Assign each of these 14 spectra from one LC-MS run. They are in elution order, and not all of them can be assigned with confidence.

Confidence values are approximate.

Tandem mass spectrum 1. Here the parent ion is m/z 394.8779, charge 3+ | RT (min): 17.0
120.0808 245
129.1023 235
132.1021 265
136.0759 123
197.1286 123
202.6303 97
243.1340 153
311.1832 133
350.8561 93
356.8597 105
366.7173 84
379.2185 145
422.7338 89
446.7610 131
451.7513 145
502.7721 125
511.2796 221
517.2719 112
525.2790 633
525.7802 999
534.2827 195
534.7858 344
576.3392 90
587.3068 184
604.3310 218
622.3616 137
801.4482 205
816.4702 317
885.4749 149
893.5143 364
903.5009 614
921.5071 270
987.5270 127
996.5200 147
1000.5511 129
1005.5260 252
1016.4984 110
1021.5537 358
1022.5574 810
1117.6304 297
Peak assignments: no ion series assigned
ID: no confident match

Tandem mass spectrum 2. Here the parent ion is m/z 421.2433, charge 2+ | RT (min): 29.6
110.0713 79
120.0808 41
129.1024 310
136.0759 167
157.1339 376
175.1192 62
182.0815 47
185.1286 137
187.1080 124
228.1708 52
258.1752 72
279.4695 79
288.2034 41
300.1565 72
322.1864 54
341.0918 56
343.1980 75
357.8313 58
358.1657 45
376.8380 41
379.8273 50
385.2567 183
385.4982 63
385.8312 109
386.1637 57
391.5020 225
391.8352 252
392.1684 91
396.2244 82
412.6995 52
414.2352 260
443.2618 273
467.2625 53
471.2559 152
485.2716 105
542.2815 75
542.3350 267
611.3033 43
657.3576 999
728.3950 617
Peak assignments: {"187.1080": "y2", "443.2618": "y5", "542.3350": "y6", "657.3576": "y7", "728.3950": "y8", "185.1286": "b2", "300.1565": "b3", "157.1339": "a2", "228.1708": "internal VK", "343.1980": "internal DVK", "414.2352": "internal ADVK"}
ID: LADVKAGPA, probability 0.95
Modified residues: none
Precursor error: +1.8 ppm
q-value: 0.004
Order not shown by the fragments: K5-G7, P8-A9

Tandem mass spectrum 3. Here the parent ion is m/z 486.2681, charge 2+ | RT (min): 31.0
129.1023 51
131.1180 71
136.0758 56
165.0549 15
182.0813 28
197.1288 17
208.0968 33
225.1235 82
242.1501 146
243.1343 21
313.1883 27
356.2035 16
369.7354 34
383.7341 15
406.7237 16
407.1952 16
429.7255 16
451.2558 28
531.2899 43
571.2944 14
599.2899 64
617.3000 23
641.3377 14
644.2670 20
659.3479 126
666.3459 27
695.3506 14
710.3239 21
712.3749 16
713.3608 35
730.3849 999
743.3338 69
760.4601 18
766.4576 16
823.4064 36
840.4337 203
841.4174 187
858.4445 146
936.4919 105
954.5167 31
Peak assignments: {"531.2899": "y4", "659.3479": "y5", "730.3849": "y6", "858.4445": "y7", "429.7255": "y7(2+)", "242.1501": "b2", "313.1883": "b3", "840.4337": "b7", "243.1343": "y2-H2O", "641.3377": "y5-H2O", "712.3749": "y6-H2O", "713.3608": "y6-NH3", "841.4174": "y7-NH3", "225.1235": "b2-NH3", "823.4064": "b7-NH3", "356.2035": "internal AQR"}
ID: LQAQRNEL, probability 0.95
Modified residues: none
Precursor error: +2.1 ppm
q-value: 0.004
Order not shown by the fragments: R5-E7

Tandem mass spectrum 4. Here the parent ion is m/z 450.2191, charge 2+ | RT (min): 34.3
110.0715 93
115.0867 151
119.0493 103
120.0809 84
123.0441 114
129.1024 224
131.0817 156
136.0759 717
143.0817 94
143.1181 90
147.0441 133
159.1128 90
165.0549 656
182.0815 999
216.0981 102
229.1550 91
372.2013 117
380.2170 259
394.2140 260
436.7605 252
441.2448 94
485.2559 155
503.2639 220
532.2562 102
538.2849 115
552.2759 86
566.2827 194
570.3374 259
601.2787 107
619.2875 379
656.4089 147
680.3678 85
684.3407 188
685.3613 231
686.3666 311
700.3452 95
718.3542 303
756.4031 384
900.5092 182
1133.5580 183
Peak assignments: {"182.0815": "y1", "684.3407": "y6", "216.0981": "b2", "532.2562": "b5", "619.2875": "b6", "718.3542": "b7", "601.2787": "b6-H2O", "700.3452": "b7-H2O", "136.0759": "imm(Y)"}
ID: SQKGMSVY, probability 0.80

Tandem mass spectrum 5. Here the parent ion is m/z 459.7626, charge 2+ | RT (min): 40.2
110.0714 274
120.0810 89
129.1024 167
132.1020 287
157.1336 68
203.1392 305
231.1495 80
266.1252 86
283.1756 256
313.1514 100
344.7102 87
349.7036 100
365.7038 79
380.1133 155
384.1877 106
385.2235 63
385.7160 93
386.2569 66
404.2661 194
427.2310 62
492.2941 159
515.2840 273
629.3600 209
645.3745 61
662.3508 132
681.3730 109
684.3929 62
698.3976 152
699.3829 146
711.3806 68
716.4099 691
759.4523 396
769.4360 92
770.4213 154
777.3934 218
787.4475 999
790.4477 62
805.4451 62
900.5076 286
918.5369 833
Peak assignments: {"132.1020": "y1", "427.2310": "y4", "266.1252": "b2", "492.2941": "b4", "365.7038": "b6(2+)", "110.0714": "imm(H)"}
ID: HQIIHTGL, probability 0.85
Modified residues: none
Precursor error: +2.6 ppm
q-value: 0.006
Order not shown by the fragments: H1-Q2, H5-T6
Probably co-isolated: KKFPGSAAL, 2+, precursor 459.77. Ions: y2 203.1392, b3 404.2661, y6 515.2840, b6 645.3745, y7 662.3508, b7 716.4099, b8 787.4475, y8 790.4477

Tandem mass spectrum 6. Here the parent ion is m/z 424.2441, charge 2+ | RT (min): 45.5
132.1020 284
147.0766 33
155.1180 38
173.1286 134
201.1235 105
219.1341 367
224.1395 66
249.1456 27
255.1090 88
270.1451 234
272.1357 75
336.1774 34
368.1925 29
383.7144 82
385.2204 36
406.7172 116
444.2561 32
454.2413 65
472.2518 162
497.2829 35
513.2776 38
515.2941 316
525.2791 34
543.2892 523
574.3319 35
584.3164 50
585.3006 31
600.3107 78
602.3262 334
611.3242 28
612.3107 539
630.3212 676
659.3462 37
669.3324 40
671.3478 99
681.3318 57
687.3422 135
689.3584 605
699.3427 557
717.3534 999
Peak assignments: no ion series assigned
ID: none found

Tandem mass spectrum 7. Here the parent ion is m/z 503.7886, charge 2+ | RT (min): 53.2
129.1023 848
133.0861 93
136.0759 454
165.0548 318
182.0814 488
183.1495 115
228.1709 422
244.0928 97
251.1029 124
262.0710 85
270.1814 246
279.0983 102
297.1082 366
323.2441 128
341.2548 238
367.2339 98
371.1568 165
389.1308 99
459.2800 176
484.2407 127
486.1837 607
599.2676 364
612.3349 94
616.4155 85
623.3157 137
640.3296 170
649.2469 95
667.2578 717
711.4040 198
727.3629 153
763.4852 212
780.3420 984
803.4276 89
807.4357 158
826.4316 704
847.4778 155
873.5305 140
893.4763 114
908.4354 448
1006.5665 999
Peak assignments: {"182.0814": "y1", "807.4357": "y7", "1006.5665": "parent", "136.0759": "imm(Y)"}
ID: KAAALVDRY, probability 0.30
Probably co-isolated: VKLPSGEDY, 2+, precursor 504.26. Ions: b2 228.1709, y2 297.1082, b3 341.2548, y6 667.2578, b7 711.4040, y7 780.3420, b8 826.4316, y8 908.4354

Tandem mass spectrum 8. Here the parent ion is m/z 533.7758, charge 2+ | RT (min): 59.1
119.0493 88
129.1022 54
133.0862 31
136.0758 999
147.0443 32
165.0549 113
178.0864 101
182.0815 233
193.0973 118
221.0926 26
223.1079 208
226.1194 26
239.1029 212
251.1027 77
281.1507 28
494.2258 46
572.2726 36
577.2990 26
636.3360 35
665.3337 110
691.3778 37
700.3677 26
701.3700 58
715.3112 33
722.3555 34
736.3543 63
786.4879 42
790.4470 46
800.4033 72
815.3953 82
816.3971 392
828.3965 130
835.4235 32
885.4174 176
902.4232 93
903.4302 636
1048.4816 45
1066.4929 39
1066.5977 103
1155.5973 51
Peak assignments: no ion series assigned
ID: none found
Seems to contain ions of: YSDKYGLGY, 2+, precursor 533.25. Ions: y1 182.0815, y2 239.1029, b2 251.1027, b4 494.2258, y5 572.2726, y6 700.3677, y7 815.3953, y8 902.4232

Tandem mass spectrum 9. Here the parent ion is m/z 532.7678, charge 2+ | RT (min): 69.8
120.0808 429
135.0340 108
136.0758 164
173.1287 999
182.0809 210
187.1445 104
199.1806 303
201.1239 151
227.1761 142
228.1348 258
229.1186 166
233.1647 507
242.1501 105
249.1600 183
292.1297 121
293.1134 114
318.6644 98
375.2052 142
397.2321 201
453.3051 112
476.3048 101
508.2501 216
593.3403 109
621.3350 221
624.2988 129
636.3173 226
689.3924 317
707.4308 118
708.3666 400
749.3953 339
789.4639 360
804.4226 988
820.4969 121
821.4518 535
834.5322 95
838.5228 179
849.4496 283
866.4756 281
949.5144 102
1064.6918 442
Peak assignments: no ion series assigned
ID: none found

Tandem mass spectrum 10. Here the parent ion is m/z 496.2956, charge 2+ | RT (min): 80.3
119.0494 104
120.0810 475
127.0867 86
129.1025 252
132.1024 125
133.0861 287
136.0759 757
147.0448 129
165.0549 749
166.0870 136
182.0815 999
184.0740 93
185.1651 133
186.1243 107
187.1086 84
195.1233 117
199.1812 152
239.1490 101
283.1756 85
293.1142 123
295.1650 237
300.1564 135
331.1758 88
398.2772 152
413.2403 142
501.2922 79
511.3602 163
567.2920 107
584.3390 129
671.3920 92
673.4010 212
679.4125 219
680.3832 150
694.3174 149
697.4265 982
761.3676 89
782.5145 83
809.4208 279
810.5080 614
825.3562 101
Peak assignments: {"182.0815": "y1", "295.1650": "y2", "186.1243": "b2", "398.2772": "b4", "511.3602": "b5", "697.4265": "b7", "810.5080": "b8", "679.4125": "b7-H2O", "782.5145": "a8", "300.1564": "internal LGE", "413.2403": "internal LLGE", "136.0759": "imm(Y)"}
ID: GKVLLGEIY, probability 0.90
Modified residues: none
Precursor error: +1.7 ppm
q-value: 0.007
Order not shown by the fragments: G1-K2, V3-L4, G6-E7

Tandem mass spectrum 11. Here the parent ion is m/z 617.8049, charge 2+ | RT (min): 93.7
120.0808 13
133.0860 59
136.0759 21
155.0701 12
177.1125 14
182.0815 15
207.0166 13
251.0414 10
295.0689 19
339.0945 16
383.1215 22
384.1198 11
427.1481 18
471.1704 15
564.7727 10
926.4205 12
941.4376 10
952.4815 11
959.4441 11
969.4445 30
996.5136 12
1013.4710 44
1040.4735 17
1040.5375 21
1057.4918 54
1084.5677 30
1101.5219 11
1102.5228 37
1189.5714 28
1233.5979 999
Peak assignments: no ion series assigned
ID: not identified

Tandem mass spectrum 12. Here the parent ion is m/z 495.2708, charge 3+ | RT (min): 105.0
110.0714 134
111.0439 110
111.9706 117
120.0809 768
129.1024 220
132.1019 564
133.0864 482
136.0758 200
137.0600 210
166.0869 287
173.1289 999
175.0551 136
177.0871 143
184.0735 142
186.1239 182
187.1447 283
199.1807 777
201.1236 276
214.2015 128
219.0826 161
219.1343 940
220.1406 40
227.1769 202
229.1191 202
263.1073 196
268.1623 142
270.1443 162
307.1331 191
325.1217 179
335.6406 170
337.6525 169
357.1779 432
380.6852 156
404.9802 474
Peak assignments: no ion series assigned
ID: no reliable match

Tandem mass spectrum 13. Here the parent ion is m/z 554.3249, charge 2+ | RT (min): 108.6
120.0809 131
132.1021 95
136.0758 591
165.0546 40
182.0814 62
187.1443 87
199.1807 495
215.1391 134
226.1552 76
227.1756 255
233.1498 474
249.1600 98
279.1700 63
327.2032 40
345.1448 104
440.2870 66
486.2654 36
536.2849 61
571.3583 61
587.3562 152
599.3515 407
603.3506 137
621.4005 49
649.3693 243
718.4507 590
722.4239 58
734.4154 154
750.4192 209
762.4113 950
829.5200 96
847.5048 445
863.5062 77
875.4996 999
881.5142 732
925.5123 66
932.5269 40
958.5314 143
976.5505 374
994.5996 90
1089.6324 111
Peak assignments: {"132.1021": "y1", "233.1498": "y2", "486.2654": "b4", "599.3515": "b5", "762.4113": "b6", "875.4996": "b7", "976.5505": "b8", "215.1391": "y2-H2O", "958.5314": "b8-H2O", "571.3583": "a5", "734.4154": "a6", "847.5048": "a7", "136.0758": "imm(Y)"}
ID: DRTLIYITL, probability 0.85
Modified residues: none
Precursor error: +1.5 ppm
Order not shown by the fragments: D1-L4
Probably co-isolated: ILYPKTLFL, 2+, precursor 554.35. Ions: b2 227.1756, y2 279.1700, y5 621.4005, y6 718.4507, b7 829.5200, y7 881.5142, y8 994.5996

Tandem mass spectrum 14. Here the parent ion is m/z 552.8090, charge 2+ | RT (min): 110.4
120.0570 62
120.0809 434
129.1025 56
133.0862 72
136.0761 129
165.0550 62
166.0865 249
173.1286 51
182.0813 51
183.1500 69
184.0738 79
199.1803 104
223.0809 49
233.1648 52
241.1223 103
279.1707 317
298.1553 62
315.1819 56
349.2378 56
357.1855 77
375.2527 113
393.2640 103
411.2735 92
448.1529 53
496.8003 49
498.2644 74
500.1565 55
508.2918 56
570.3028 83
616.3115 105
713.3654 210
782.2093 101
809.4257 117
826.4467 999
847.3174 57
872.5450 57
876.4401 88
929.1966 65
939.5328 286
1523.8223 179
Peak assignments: {"166.0865": "y1", "279.1707": "y2", "315.1819": "b2", "616.3115": "b5", "713.3654": "b6", "357.1855": "b6(2+)", "826.4467": "b7", "939.5328": "b8", "298.1553": "b2-NH3", "809.4257": "b7-NH3", "120.0809": "imm(F)"}
ID: WKVSDPILF, probability 0.90
Modified residues: none
Precursor error: +1.7 ppm
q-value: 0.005
Order not shown by the fragments: W1-K2, V3-D5

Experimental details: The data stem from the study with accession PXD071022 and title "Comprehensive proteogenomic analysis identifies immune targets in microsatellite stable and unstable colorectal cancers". The sample under study is from Homo sapiens. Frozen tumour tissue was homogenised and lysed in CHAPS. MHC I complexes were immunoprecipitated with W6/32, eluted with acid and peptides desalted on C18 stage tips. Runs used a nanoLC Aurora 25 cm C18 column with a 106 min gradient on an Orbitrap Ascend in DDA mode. Sample conditions: material: primary tumor tissue (colon); clinical group: colorectal adenocarcinoma; extract: HLA class I peptides (W6/32 immunoprecipitation). Digestion enzyme: none used. The mass spectrometer was Orbitrap Ascend.